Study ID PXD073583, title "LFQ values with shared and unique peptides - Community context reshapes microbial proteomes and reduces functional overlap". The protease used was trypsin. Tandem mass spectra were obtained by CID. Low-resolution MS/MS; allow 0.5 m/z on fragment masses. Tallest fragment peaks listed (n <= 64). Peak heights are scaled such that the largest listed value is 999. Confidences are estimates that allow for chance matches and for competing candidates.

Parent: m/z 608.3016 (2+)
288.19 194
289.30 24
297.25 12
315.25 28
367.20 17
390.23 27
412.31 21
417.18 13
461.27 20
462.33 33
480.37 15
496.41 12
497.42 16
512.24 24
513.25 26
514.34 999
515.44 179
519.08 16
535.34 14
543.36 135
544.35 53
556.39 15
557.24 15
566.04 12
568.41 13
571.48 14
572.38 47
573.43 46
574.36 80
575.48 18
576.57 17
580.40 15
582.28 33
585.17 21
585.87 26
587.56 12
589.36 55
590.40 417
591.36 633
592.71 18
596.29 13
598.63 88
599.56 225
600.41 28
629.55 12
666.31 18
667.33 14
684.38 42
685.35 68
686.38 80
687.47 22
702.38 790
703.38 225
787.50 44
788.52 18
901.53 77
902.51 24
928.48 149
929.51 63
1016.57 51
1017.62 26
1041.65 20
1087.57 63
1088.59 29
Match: KADNTGDPELR
Probability correct: 99%
Chemical formula: C49H82N16O20
Calculated mass: 1214.5891 Da
Share of listed intensity explained: 63%
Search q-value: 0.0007
Source protein: Methionyl-tRNA synthetase (SAMN02745229_03017, A0A1M6AS48)
Protein positions: 573-583
Taxon: Butyrivibrio fibrisolvens
Measured neutral mass: 1214.589 Da
Order not shown by the fragments: G6-D7, P8-E9
Annotation: 288.19 y2, 315.25 b3, 412.31 b4-NH3, 512.24 b5-H2O, 513.25 b5-NH3, 514.34 y4, 515.44 y4 M+1, 599.56 precursor-H2O 2+, 684.38 b7-H2O, 685.35 b7-NH3, 686.38 y6, 687.47 y6 M+1, 702.38 b7, 703.38 b7 M+1, 787.50 y7, 788.52 y7 M+1, 901.53 y8, 902.51 y8 M+1, 928.48 b9, 929.51 b9 M+1, 1016.57 y9, 1017.62 y9 M+1, 1041.65 b10, 1087.57 y10, 1088.59 y10 M+1